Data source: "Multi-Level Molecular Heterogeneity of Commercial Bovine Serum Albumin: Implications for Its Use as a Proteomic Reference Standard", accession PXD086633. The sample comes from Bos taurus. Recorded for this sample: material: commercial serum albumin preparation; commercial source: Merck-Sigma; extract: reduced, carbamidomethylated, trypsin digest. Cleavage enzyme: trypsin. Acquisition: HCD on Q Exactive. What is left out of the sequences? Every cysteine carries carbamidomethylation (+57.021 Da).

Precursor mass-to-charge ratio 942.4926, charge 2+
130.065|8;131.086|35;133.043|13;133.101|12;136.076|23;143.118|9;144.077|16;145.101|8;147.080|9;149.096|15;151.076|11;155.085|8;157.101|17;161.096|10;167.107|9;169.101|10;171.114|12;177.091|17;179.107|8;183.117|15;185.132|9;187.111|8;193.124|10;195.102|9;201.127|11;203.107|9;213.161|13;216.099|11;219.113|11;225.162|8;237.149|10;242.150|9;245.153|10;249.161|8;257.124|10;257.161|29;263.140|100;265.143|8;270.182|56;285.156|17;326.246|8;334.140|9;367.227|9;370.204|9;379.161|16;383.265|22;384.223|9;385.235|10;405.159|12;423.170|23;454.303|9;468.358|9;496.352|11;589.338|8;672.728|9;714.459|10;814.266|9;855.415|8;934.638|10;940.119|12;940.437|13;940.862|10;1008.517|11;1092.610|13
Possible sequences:
1) GLVLIAFSQYLQQCPF - 99%
Theoretical neutral mass: 1882.9651 Da
Precursor error: +2.9 ppm
Intensity explained: 38%
Protein: Albumin (ALB, P02769)
Organism: Bos taurus
Observed mass: 1882.971 Da
Cleavage: one end was not made by the enzyme
Order not fixed by the main ion series: G1-L2, A6-F7, S8-Y10, L11-Q13, P15-F16
Fragment assignments: y2 = 263.14, y3 = 423.17, b2 = 171.11, b3 = 270.18, b4 = 383.27, b5 = 496.35, b7 = 714.46, b10 = 1092.61, y3-H2O = 405.16, a2 = 143.12, a5 = 468.36, LVL internal = 326.25, SQY internal = 379.16, immonium C(cam) = 133.04, immonium Y = 136.08